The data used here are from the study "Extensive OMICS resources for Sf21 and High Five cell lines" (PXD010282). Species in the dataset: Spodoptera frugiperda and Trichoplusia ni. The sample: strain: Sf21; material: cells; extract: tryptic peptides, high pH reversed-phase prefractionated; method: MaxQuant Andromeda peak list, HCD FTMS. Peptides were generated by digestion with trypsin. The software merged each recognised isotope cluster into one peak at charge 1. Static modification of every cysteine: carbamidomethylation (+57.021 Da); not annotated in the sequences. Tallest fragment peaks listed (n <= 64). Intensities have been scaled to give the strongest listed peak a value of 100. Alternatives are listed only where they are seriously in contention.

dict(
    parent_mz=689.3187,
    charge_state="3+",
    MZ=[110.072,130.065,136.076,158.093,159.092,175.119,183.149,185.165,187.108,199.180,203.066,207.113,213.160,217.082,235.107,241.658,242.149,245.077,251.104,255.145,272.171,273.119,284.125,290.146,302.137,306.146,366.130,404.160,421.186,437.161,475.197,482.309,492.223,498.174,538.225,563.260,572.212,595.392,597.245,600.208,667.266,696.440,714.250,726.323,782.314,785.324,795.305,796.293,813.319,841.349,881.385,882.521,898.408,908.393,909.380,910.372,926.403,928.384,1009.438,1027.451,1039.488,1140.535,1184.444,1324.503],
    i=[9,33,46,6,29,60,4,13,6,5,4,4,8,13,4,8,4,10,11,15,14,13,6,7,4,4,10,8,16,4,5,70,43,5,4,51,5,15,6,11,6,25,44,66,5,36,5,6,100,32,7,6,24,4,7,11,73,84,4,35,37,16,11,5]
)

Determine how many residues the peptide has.
18 residues long.

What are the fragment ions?
* 175.12 = y1+ +R
* 272.17 = y2+ +P
* 482.31 = y4+ +PL
* 241.66 = y4++
* 595.39 = y5+ +I
* 696.44 = y6+ +T
* 882.52 = y7+ +W
* 245.08 = b2+ +DE
* 538.23 = b5+ +VGH
* 667.27 = b6+ +E
* 1184.44 = b11+
* 158.09 = y1-NH3+
* 255.15 = y2-NH3+
* 217.08 = a2+
* 110.07 = immonium H
* 159.09 = immonium W

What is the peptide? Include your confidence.
DEVGHESNSNDWTIPLPR
Confidence in the match: 90%

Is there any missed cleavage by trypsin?
No.

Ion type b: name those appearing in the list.
b2, b5, b6 and b11.

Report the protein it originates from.
RNA helicase (LOC118262446, A0A9R0EEX5, Spodoptera frugiperda), residues 203 to 220.

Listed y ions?
y1, y2, y4, y5, y6 and y7.